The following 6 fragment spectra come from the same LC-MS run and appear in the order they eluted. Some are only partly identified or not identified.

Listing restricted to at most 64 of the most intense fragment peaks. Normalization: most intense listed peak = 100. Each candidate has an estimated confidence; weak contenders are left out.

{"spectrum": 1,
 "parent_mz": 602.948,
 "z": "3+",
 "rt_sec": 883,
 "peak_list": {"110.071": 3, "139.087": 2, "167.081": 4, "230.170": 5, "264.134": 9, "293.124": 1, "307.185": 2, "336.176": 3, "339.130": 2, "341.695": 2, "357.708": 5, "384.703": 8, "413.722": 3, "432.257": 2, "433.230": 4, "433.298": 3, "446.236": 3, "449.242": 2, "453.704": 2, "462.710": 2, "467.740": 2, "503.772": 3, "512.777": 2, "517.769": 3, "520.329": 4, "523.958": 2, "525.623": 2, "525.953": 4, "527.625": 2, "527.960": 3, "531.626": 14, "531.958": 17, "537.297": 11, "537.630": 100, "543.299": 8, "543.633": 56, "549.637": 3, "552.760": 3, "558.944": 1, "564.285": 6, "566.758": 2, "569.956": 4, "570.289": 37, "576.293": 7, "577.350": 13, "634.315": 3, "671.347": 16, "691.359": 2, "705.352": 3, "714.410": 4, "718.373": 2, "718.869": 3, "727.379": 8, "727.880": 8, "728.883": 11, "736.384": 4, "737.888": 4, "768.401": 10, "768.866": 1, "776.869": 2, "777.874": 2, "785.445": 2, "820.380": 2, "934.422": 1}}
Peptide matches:
- (tmt)-S(ph)ASRSGS(ph)AHGSGK(tmt) [very low, 35%]
- (tmt)-S(ph)ASRS(ph)GSAHGSGK(tmt) [very low, 30%]
- (tmt)-SAS(ph)RSGS(ph)AHGSGK(tmt) [very low, 10%]
- (tmt)-SAS(ph)RS(ph)GSAHGSGK(tmt) [very low, 10%]
The fragments leave the site open.
Peak labels, assuming the first: imm. H = 110.071, cleaved tag = 230.170, b4-H3PO4++ = 307.185, y5++ = 357.708, y2 = 433.298, b7-H3PO4++ = 462.710, y3 = 520.329, b9-H3PO4++ = 566.758, parent-H3PO4+++ = 570.289, y4 = 577.350, y5 = 714.410, y6 = 785.445

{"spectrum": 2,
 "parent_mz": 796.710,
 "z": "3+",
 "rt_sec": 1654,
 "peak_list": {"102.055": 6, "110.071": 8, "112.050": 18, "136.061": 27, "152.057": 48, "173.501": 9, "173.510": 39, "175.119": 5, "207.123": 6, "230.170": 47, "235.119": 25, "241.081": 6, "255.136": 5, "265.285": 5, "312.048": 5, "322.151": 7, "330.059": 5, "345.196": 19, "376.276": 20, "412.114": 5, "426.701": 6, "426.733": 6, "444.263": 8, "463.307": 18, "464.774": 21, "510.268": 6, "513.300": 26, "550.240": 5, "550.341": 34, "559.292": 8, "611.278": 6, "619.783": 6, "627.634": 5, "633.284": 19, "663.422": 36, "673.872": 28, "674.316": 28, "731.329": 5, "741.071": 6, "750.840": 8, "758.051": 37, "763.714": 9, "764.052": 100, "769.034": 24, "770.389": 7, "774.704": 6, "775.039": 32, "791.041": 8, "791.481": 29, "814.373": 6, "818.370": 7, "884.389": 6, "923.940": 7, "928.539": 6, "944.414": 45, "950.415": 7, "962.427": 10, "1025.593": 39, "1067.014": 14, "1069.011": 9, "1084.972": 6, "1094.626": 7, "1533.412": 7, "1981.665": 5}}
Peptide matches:
- (tmt)-DVDDGSGS(ph)PHSPHQLSSK(tmt) [moderate, 75%]
- (tmt)-DVDDGSGSPHS(ph)PHQLSSK(tmt) [very low, 25%]
The fragments leave the site open.
Peak labels, assuming the first: imm. H = 110.071, internal-PH-CO = 207.123, cleaved tag = 230.170, internal-PH = 235.119, internal-PHS = 322.151, b1 = 345.196, y1 = 376.276, b2 = 444.263, y2 = 463.307, y6++ = 464.774, y7++ = 513.300, y3 = 550.341, b3 = 559.292, b11-H3PO4++ = 633.284, y4 = 663.422, y10++ = 673.872, b4 = 674.316, parent-H3PO4+++ = 764.052, parent-NH3+++ = 791.041, y5 = 791.481, b14-H3PO4++ = 814.373, b6 = 818.370, y16-H3PO4++ = 923.940, y6 = 928.539, b8-H3PO4 = 944.414, y7 = 1025.593

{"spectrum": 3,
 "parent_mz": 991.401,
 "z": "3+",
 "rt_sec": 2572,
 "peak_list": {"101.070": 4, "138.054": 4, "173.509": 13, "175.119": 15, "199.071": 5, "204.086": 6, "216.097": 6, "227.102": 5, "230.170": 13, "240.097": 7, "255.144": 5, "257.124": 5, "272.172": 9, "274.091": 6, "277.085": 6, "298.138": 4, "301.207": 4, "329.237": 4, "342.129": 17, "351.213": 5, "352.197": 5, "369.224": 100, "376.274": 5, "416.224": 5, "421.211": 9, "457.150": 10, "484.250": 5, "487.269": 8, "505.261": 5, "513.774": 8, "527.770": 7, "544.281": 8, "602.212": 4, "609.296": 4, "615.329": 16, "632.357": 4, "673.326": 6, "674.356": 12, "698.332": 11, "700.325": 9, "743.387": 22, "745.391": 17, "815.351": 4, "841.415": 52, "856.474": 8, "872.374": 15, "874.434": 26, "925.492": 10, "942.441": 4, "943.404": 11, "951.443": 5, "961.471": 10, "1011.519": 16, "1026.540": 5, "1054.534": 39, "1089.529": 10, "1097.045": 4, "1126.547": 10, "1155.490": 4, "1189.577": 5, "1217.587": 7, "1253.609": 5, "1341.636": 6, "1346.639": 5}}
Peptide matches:
- (tmt)-AGEQQLS(ph)EPEDMEM(ox)EAGDTDDPPR [moderate, 70%]
- (tmt)-AGEQQLS(ph)EPEDM(ox)EMEAGDTDDPPR [very low, 30%]
The fragments leave the site open.
Peak labels, assuming the first: imm. Q = 101.070, y1 = 175.119, internal-EP = 227.102, cleaved tag = 230.170, y2-NH3 = 255.144, internal-QQ = 257.124, y2 = 272.172, internal-EM(ox) = 277.085, b1 = 301.207, internal-PED = 342.129, y3-H2O = 351.213, y3-NH3 = 352.197, y3 = 369.224, y4 = 484.250, b3 = 487.269, internal-PEDME = 602.212, b4 = 615.329, y6 = 700.325, b5 = 743.387, y7 = 815.351, b6 = 856.474, y8 = 872.374, b7-H3PO4 = 925.492, y9 = 943.404, b8-H3PO4 = 1054.534, y11-CH4SO = 1155.490

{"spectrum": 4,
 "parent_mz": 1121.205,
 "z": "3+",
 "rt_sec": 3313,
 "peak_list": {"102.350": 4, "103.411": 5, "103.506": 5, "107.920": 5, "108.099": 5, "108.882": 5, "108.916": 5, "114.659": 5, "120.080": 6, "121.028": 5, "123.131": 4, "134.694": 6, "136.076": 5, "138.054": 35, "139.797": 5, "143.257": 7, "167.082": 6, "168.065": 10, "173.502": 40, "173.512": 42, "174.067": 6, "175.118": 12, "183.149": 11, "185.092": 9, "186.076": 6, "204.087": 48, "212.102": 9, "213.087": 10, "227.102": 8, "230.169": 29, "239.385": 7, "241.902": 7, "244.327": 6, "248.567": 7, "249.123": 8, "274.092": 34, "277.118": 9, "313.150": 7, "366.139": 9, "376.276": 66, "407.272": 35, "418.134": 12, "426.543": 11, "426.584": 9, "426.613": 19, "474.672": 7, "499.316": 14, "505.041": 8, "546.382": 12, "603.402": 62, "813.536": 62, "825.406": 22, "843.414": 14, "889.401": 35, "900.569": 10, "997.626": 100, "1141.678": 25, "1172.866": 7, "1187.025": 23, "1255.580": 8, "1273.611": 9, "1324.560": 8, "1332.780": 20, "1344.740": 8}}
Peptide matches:
- (tmt)-M(ox)QNNSS(ph)PSISPNTSFTSDGSPSPLGGIK(tmt) [low, 50%]
- (tmt)-M(ox)QNNS(ph)SPSISPNTSFTSDGSPSPLGGIK(tmt) [very low, 30%]
- (tmt)-M(ox)QNNSSPSIS(ph)PNTSFTSDGSPSPLGGIK(tmt) [very low, 10%]
The fragments leave the site open.
Peak labels, assuming the first: imm. F = 120.080, internal-PS-H2O = 167.082, internal-PS = 185.092, internal-PN = 212.102, cleaved tag = 230.169, internal-FT = 249.123, internal-PNT = 313.150, y1 = 376.276, y6++ = 407.272, y8++ = 499.316, y3 = 546.382, y4 = 603.402, y6 = 813.536, b6-H3PO4 = 889.401, y7 = 900.569, y8 = 997.626, y10 = 1141.678, b10-H3PO4 = 1273.611

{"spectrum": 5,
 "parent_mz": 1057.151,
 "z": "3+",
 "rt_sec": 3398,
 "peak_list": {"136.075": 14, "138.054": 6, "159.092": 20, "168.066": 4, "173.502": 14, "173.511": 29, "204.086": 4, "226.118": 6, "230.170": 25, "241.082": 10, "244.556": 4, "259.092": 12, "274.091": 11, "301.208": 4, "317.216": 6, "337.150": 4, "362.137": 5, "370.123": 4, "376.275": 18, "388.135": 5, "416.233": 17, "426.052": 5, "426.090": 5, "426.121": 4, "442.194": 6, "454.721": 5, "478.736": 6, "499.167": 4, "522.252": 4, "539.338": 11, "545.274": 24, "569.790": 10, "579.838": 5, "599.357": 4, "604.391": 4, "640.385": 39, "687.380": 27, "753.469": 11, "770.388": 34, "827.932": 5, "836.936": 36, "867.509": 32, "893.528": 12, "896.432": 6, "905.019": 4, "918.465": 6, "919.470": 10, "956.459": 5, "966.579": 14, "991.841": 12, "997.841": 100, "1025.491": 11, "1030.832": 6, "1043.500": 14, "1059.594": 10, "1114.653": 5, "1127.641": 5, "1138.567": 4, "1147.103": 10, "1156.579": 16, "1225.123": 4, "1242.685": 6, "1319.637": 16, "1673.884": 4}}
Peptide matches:
- (tmt)-ADEPQWSLYPS(ph)DSQVS(ph)EEVK(tmt)TR [low, 50%]
- (tmt)-ADEPQWSLY(ph)PSDSQVS(ph)EEVK(tmt)TR [very low, 20%]
- (tmt)-ADEPQWSLYPS(ph)DSQVSEEVK(tmt)T(ph)R [very low, 10%]
- (tmt)-ADEPQWSLYPSDS(ph)QVS(ph)EEVK(tmt)TR [very low, 5%]
The fragments leave the site open.
Peak labels, assuming the first: imm. Y = 136.075, imm. W = 159.092, cleaved tag = 230.170, b1 = 301.208, y3++ = 317.216, b2 = 416.233, internal-S(ph)EE = 426.090, b3 = 545.274, y8-H3PO4++ = 579.838, y10-H3PO4++ = 687.380, b5 = 770.388, b6 = 956.459, b7-H2O = 1025.491, b7 = 1043.500, y7-H3PO4 = 1059.594, b8-H2O = 1138.567, b8 = 1156.579, b9 = 1319.637

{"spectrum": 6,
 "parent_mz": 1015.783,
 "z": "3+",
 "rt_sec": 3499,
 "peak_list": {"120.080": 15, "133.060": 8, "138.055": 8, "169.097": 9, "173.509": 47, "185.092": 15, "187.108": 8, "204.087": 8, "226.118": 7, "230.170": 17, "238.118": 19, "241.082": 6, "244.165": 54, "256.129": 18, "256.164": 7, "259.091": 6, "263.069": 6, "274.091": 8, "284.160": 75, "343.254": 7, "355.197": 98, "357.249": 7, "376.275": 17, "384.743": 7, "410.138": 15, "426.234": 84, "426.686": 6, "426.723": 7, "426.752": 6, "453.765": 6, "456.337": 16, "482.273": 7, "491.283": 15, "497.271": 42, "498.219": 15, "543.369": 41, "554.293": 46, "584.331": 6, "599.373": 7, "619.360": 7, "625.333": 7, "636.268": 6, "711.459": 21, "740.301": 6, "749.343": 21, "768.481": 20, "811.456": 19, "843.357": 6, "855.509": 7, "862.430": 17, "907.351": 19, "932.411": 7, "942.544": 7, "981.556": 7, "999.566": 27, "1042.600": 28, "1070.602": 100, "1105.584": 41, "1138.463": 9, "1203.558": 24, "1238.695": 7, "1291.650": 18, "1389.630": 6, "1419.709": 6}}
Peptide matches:
- (tmt)-LLSPAGSSGAPAS(ph)PAC(cam)SSPPSSEFM(ox)DVN [low, 55%]
- (tmt)-LLSPAGSSGAPASPAC(cam)SS(ph)PPSSEFM(ox)DVN [very low, 25%]
The fragments leave the site open.
Peak labels, assuming the first: imm. F = 120.080, y1 = 133.060, internal-PAG = 226.118, cleaved tag = 230.170, internal-SPA-H2O = 238.118, internal-SPA = 256.129, b1 = 343.254, internal-FM(ox)D = 410.138, b2 = 456.337, internal-PPSSE = 498.219, b3 = 543.369, b5 = 711.459, b6 = 768.481, b7 = 855.509, b8 = 942.544, b9-H2O = 981.556, b9 = 999.566, b10 = 1070.602, y10 = 1138.463, b12 = 1238.695

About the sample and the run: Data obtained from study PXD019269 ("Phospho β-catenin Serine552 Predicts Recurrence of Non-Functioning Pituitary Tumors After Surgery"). Sample: Homo sapiens. Recorded for this sample: material: pituitary tumour tissue; clinical group: non-functioning pituitary tumour; extract: TiO2 phosphopeptide enrichment; tmt channels: non-invasive/non-recurrent (126), invasive (127, 129), recurrent (130); fraction: bRPLC fraction 7. The protein sample was treated with trypsin for digestion. Spectra were acquired by HCD fragmentation; the instrument was LTQ Orbitrap.